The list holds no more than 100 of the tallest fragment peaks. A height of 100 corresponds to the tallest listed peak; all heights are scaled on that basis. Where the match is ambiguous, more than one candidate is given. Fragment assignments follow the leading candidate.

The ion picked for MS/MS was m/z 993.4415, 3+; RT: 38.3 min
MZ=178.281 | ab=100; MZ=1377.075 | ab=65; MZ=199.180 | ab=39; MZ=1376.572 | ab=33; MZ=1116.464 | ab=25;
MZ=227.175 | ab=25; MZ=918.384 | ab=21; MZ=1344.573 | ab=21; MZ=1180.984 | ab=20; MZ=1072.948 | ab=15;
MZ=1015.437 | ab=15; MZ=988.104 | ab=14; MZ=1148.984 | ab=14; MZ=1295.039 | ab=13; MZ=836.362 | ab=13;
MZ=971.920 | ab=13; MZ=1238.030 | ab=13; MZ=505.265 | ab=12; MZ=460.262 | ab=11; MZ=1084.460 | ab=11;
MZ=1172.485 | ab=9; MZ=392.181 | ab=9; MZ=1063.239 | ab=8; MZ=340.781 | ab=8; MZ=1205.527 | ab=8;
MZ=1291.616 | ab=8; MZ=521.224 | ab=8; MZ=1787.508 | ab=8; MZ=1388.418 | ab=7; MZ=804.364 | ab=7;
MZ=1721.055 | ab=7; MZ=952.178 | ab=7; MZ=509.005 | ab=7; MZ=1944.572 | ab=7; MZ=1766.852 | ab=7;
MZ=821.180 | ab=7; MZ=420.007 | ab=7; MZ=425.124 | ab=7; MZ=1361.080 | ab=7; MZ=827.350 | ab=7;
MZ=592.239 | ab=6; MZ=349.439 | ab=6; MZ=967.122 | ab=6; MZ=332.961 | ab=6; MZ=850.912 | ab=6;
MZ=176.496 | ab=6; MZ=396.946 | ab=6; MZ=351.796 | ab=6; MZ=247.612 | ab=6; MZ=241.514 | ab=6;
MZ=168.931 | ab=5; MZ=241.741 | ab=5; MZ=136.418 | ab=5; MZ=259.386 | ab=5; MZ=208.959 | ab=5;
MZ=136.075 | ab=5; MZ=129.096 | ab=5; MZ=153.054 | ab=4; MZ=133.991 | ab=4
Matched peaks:
460.26 y3+ +ERR
836.36 y13++
971.92 y16++ +GVD
1015.44 y17++ +S
1072.95 y18++ +D
1116.46 y19++ +S
1180.98 y20++ +E
1295.04 y22++ +DI
1376.57 y23++ +Y
227.18 b2+ +II
505.27 b4+ +YD
804.36 y13-CH4SO++
827.35 y13-H2O++
1084.46 y19-CH4SO++
1148.98 y20-CH4SO++
1344.57 y23-CH4SO++
199.18 a2+
392.18 int. IYD
521.22 int. YDIE
136.08 immonium Y
1377.08 y23++ isotope
Suggested sequence: IIYDIESDSGVDTYNM(+15.99)HTEGFDERR
Probability correct: 90%
Mods: oxidation on M16
Share of listed intensity explained: 51%
Backbone bonds with an ion: 10 of 24
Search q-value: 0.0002
From protein: Chemotaxis protein CheV (cheV, P37599)
Location: 148-172
Neutral mass: 2977.303 Da
Stretches of unproven order: G10-D12, T13-D22, E23-R25

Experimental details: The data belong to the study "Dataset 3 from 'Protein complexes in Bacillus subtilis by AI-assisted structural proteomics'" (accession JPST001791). Sampled organism(s): Bacillus subtilis subsp. subtilis str. 168. In-cell crosslinking mass spectrometry with the cleavable crosslinker DSSO was used to map protein-protein interactions in Bacillus subtilis. For this dataset the soluble proteome of crosslinked cells was separated by protein size exclusion chromatography into pools, each digested, with crosslinked peptides enriched and fractionated by cation exchange and peptide size exclusion chromatography before LC-MS; results were used to validate AlphaFold-Multimer models. Sample conditions: strain: 168; material: cells, soluble proteome; treatment: in-cell crosslinking with DSSO; extract: crosslinked peptides enriched by cation exchange and size exclusion chromatography. Proteolysis was carried out with trypsin. Data acquired on Orbitrap Fusion Lumos.